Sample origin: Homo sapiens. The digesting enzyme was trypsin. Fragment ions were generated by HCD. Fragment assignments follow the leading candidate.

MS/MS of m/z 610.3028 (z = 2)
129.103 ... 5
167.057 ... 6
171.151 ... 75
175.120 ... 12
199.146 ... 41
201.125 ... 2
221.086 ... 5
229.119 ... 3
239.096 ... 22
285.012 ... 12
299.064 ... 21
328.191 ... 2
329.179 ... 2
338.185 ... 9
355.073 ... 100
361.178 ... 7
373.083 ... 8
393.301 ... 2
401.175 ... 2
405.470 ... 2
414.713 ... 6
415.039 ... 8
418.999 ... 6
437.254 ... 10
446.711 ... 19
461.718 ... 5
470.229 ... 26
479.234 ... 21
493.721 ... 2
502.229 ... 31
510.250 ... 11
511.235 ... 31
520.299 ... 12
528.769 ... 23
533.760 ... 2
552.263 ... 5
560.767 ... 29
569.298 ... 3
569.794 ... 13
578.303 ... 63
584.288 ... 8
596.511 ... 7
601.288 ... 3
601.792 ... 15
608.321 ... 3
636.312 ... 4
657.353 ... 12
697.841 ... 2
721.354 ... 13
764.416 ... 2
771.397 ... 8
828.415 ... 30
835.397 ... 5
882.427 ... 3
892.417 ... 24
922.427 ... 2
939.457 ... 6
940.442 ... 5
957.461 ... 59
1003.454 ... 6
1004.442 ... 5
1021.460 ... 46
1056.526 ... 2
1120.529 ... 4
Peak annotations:
171.15 → a2
175.12 → y1
199.15 → b2
201.13 → int(VE-CO)
229.12 → int(VE)
328.19 → b3
329.18 → y5-CH4SO++
338.19 → y2
361.18 → y5++
414.71 → y7-CH4SO++
437.25 → y3
446.71 → y7++
479.23 → y8-CH4SO++
502.23 → y8-H2O++
511.24 → y8++
528.77 → y9-CH4SO++
560.77 → y9++
578.30 → precursor-CH4SO++
584.29 → y4
601.79 → precursor-NH3++
608.32 → a6
636.31 → b6
657.35 → y5-CH4SO
721.35 → y5
771.40 → y6-CH4SO
828.42 → y7-CH4SO
835.40 → y6
882.43 → b8
892.42 → y7
957.46 → y8-CH4SO
1003.45 → y8-H2O
1004.44 → y8-NH3
1021.46 → y8
1056.53 → y9-CH4SO
1120.53 → y9
Proposed sequence: VVEGNHM(ox)VYR
Reliability: high, 99%
Elemental formula: C52H82N16O16S; Monoisotopic mass: 1218.5815 Da; Mass error: +7.8 ppm; Share of listed intensity explained: 68%; Bond coverage: 9 of 9; Taxon: Homo sapiens; Measured neutral mass: 1218.591 Da; Residues whose order the peaks leave open: none